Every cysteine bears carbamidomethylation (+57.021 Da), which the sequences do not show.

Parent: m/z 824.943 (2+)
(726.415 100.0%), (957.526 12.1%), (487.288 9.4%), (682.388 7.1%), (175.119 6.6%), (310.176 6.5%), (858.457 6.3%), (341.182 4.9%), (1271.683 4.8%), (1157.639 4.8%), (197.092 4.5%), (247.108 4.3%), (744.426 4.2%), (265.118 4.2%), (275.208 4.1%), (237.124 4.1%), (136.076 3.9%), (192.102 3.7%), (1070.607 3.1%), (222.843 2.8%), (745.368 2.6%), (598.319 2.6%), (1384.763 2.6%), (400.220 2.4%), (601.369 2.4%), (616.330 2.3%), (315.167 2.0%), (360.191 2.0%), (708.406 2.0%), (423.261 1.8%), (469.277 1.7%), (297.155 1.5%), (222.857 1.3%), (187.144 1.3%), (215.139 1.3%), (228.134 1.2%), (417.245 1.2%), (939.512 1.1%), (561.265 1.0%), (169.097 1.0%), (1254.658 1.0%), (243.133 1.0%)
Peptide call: YTLNSIVLEEPDKK
Certainty: 0.99
Molecular formula: C74H121N17O25 | Theoretical neutral mass: 1647.8720 Da | Intensity explained: 36% | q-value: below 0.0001 | Source protein: Amine oxidase (KK1_015779, A0A151SZV1) | Organism: Cajanus cajan | Neutral mass: 1647.871 Da | Order taken from the database: Y1-T2, P11-D12
Annotation: {"136.08": "Y immonium", "237.12": "a2", "247.11": "b2-18", "265.12": "b2", "275.21": "y2", "297.16": "internal-LNS-18", "315.17": "internal-LNS", "341.18": "internal-PDK", "360.19": "b3-18", "469.28": "y4-18", "487.29": "y4", "561.27": "b5-18", "598.32": "y5-18", "616.33": "y5", "745.37": "y6", "858.46": "y7", "939.51": "y8-18", "957.53": "y8", "1070.61": "y9", "1157.64": "y10", "1254.66": "y11-17", "1271.68": "y11", "1384.76": "y12"}

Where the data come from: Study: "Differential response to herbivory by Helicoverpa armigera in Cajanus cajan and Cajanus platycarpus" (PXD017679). Sample source (organism): Cajanus cajan. Sample conditions: material: leaf. Proteolysis: trypsin. For these measurements the instrument was Q Exactive HF.